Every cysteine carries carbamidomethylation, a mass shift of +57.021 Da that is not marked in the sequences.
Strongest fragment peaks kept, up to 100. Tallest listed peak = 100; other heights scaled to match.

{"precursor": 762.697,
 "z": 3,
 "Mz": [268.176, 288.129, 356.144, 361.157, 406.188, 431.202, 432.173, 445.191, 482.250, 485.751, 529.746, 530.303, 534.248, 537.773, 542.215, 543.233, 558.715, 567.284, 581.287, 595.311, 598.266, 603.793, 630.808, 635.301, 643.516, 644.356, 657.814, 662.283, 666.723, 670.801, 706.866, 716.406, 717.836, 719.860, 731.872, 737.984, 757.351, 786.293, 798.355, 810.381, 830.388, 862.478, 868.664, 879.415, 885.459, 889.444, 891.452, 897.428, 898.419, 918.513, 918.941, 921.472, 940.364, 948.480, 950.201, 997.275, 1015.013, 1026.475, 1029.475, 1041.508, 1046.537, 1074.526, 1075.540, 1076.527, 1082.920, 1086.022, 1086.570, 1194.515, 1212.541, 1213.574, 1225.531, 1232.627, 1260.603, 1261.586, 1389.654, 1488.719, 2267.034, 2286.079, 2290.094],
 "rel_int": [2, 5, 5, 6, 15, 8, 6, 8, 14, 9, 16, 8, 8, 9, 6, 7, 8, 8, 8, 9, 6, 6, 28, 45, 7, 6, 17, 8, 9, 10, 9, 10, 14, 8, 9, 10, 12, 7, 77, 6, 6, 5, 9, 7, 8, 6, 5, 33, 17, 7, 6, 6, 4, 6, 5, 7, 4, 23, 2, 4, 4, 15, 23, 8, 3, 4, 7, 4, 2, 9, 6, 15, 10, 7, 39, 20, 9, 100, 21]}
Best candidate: AEAEAEPKAEAENEAEAKAEAK [60%] or KRPDFASSGQWEVYTQSNGK via the M+1 peak [10%] or another sequence or form [30%]
Another sequence also explains some of the peaks.
Observed mass: 2285.069 Da
Interpreted peaks, assuming the first: 1260.603 (y12), 630.808 (y12 2+), 1389.654 (y13), 897.428 (b9), 1026.475 (b10), 670.801 (b13 2+), 879.415 (b9-H2O), 662.283 (b13-NH3 2+), 2286.079 (prec)

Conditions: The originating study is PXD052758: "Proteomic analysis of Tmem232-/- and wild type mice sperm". Source species: Mus musculus. The protein sample was treated with trypsin for digestion. The instrument was timsTOF Pro. Peaks come from MaxQuant's processed lists, in which most multiply charged fragments are given as 1+.